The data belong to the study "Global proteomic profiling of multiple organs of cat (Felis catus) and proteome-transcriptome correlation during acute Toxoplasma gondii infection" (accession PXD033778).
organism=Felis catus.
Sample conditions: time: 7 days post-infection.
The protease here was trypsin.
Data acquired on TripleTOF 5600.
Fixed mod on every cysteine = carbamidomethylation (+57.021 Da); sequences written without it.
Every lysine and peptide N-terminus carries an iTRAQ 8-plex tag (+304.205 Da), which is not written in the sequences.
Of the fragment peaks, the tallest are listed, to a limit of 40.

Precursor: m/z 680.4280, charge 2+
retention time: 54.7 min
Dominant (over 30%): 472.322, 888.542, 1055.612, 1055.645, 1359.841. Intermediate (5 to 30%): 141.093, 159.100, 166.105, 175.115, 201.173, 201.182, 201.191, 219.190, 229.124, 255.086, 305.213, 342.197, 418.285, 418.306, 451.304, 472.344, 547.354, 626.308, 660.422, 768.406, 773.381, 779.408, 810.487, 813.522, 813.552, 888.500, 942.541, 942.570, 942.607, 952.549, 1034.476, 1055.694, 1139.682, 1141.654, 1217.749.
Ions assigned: 472.322 y4; 813.522 y7 +LID; 942.570 y8 +E; 660.422 b3 +LEL; 888.542 b5 +ID; 305.213 whole tag
Shortlist: {"LELIDLLAR": "very strong, 99%"}
Mods: only the fixed ones
Molecular formula: C55[13C]7H110N15[15N]O17
Calculated monoisotopic mass: 1358.8440 Da
Mass error: -1.9 ppm
Taxon: Felis catus
Measured neutral mass: 1358.841 Da